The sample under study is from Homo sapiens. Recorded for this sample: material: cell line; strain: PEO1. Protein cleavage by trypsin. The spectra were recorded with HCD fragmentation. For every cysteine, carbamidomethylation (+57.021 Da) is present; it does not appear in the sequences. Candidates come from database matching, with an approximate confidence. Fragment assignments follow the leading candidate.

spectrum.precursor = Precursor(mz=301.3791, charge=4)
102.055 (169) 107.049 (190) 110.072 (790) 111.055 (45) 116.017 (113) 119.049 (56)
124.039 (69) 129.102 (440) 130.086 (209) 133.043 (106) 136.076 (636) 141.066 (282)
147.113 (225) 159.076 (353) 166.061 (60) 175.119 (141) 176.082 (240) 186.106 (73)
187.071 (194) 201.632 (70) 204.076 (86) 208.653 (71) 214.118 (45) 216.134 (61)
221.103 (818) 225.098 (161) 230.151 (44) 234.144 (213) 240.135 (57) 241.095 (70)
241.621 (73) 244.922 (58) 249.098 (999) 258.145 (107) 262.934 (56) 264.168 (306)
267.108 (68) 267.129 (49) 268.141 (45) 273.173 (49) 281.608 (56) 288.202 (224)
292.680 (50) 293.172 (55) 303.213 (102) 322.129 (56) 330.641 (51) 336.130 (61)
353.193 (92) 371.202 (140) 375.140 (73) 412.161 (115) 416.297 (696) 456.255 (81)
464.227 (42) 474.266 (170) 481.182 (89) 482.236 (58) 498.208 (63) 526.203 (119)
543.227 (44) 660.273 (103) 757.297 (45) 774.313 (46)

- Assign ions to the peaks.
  [(147.11, "y1 +K"), (234.14, "y2 +S"), (371.20, "y3 +H"), (186.11, "y3^2"), (660.27, "y5 +CE"), (330.64, "y5^2"), (774.31, "y6 +N"), (543.23, "b4"), (129.10, "y1-H2O"), (130.09, "y1-NH3"), (216.13, "y2-H2O"), (353.19, "y3-H2O"), (482.24, "y4-H2O"), (241.62, "y4-H2O^2"), (322.13, "y5-NH3^2"), (757.30, "y6-NH3"), (249.10, "b2-NH3"), (412.16, "b3-NH3"), (526.20, "b4-NH3"), (102.06, "immonium E"), (110.07, "immonium H"), (133.04, "immonium C(cam)"), (136.08, "immonium Y")]

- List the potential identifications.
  {"QHYNCEHSK": "99%"}

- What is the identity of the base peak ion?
  The peak at m/z 249.098 is b2-NH3: the first 2 residues (QH), charge 1+ after loss of ammonia.